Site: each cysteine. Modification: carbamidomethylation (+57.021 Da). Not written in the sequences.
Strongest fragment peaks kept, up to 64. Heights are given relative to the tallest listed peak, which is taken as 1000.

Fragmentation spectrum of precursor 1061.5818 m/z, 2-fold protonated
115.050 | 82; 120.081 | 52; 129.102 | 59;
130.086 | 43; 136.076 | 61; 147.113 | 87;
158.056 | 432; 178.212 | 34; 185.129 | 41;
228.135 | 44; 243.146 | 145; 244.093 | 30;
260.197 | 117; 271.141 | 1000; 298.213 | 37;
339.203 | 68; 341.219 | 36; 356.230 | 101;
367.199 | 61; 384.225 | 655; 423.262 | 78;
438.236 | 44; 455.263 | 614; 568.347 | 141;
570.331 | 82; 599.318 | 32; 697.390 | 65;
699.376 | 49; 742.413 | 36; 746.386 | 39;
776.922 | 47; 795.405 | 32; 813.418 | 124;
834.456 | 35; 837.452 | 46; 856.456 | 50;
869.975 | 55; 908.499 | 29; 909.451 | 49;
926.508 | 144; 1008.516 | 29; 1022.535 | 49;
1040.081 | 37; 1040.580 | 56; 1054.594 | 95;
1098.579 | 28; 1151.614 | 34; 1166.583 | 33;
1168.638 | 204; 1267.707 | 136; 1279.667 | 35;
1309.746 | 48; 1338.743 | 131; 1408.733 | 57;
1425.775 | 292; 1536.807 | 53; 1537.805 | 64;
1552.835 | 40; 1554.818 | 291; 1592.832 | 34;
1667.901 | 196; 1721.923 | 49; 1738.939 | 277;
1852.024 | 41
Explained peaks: 147.113 y1, 260.197 y2, 423.262 y3, 570.331 y4, 699.376 y5, 813.418 y6, 926.508 y7, 1054.594 y8, 1168.638 y9, 1267.707 y10, 1338.743 y11, 1425.775 y12, 1554.818 y13, 1667.901 y14, 834.456 y14^2, 1738.939 y15, 869.975 y15^2, 1852.024 y16, 1309.746 b12, 1552.835 b14, 776.922 b14^2, 129.102 y1-18, 130.086 y1-17, 795.405 y6-18, 908.499 y7-18, 1151.614 y9-17, 1536.807 y13-18, 1537.805 y13-17, 1721.923 y15-17, 185.129 internal-IA, 228.135 internal-LN, 243.146 internal-NK, 244.093 internal-NE, 298.213 internal-LIA, 356.230 internal-NKL, 120.081 Imm-F, 136.076 Imm-Y
Peptide call: [+42.0106]-N[+0.9840]LIALESAVNKLNEFYIK
How sure: fairly confident, 90%
Competing matches: none
PTMs: acetylation on the N-terminus and deamidation on N1
Precursor error: +6.3 ppm
Cleavages seen: 16 of 17
Precursor neutral mass: 2121.149 Da
Residues whose order the peaks leave open: N1-L2

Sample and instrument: The sample under study is from Borreliella burgdorferi. The sample: run type: fraction series; strain: B31-5A4; extract: total proteome, high pH reversed-phase fractionation; fraction: fraction 13.